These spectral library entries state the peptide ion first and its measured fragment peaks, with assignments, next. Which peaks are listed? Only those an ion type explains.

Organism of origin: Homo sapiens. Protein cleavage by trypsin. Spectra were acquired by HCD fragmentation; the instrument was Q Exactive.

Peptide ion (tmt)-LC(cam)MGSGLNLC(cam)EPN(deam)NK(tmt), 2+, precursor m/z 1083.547
230.171 966 whole tag
315.261 155 a1
343.255 242 b1
376.277 329 y1
473.292 71 y2-NH3
475.291 94 a2
490.320 999 y2
503.285 269 b2
588.317 27 y3-NH3
605.349 136 y3
606.333 113 a3
634.324 126 b3
691.345 130 b4
702.399 697 y4
778.380 165 b5
813.425 34 y5-H2O
831.433 67 y5
835.402 234 b6
920.491 118 a7
948.486 177 b7
991.474 112 y6
1062.533 278 b8
1074.539 26 parent-H2O++
1075.022 77 parent-NH3++
1147.614 23 a9
1175.616 147 b9
1218.596 57 y8
1464.690 159 b11
1676.764 102 b13
Certainty: high, 99%

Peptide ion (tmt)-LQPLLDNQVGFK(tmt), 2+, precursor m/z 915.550
120.081 89 immonium F
230.171 999 whole tag
315.261 152 a1
343.256 290 b1
376.277 334 y1
443.320 67 a2
471.315 276 b2
523.345 60 y2
580.368 220 y3
679.437 76 y4
681.447 61 b4
790.480 75 y5-NH3
794.530 44 b5
907.025 43 parent-NH3++
909.551 63 b6
921.532 116 y6
1149.641 24 y8
1151.644 41 b8
1359.790 125 y10
Certainty: high, 99%

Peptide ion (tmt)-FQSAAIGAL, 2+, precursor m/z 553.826
101.072 122 immonium Q
120.081 86 immonium F
132.102 284 y1
171.113 63 int. IG
185.129 27 y2-H2O
203.140 84 y2
230.171 223 whole tag
242.150 56 y3-H2O
260.161 34 y3
349.244 33 a1
377.237 99 b1
477.304 14 a2
505.298 151 b2
564.338 44 a3
574.320 157 b3-H2O
592.331 321 b3
635.372 114 a4
645.360 83 b4-H2O
663.368 684 b4
706.409 126 a5
734.405 999 b5
847.487 85 b6
904.512 121 b7
Certainty: high, 99%

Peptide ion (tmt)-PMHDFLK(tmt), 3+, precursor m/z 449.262
110.072 999 immonium H
120.081 147 immonium F
230.170 340 whole tag
253.094 23 int. HD
298.165 119 b3++
355.678 260 b4++
359.249 29 y1-NH3
376.276 369 y1
430.270 205 a2
458.264 559 b2
489.361 239 y2
595.322 61 b3
636.430 117 y3
710.343 84 b4
751.451 72 y4
Certainty: high, 98%